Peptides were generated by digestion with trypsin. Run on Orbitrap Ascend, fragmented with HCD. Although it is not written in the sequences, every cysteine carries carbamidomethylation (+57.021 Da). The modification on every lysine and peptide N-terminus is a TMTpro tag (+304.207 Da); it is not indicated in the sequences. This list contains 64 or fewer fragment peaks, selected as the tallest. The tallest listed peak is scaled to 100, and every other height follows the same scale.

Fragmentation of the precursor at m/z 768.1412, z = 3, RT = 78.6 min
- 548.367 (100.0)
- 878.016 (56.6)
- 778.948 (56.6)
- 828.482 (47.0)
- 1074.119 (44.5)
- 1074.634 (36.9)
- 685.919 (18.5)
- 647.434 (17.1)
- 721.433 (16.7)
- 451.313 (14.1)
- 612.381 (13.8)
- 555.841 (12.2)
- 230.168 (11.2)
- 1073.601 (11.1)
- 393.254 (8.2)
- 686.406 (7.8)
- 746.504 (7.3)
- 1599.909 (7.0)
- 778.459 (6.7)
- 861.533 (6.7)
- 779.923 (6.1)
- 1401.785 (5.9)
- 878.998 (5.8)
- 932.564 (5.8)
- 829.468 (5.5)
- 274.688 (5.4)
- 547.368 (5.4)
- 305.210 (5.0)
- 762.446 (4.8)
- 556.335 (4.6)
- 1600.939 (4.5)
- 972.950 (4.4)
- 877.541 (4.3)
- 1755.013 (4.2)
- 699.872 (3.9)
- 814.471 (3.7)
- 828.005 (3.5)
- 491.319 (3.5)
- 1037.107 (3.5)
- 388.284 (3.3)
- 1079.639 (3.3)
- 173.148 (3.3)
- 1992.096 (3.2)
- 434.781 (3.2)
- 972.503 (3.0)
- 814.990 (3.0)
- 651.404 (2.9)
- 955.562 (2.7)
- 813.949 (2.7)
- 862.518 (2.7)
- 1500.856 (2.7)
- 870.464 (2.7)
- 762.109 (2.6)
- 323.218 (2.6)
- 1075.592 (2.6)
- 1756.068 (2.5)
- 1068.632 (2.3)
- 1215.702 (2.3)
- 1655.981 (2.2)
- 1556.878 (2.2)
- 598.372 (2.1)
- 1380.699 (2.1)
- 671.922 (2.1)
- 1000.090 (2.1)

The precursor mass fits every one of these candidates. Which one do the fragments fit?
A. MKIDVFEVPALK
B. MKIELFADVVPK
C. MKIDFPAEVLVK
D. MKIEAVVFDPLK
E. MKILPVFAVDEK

Option B, MKIELFADVVPK. Totals of matched b and y ions: 4 for A, 20 for B, 3 for C, 4 for D and 3 for E.

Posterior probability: 0.90
Assignments: 274.688: y2++ | 305.210: tag ion | 434.781: b2++ | 451.313: y1 | 491.319: b3++ | 548.367: y2 | 555.841: b4++ | 612.381: b5++ | 647.434: y3 | 685.919: b6++ | 721.433: b7++ | 746.504: y4 | 762.446: precursor-NH3+++ | 778.948: b8++ | 828.482: b9++ | 861.533: y5 | 878.016: b10++ | 932.564: y6 | 1079.639: y7 | 1556.878: b8 | 1655.981: b9 | 1755.013: b10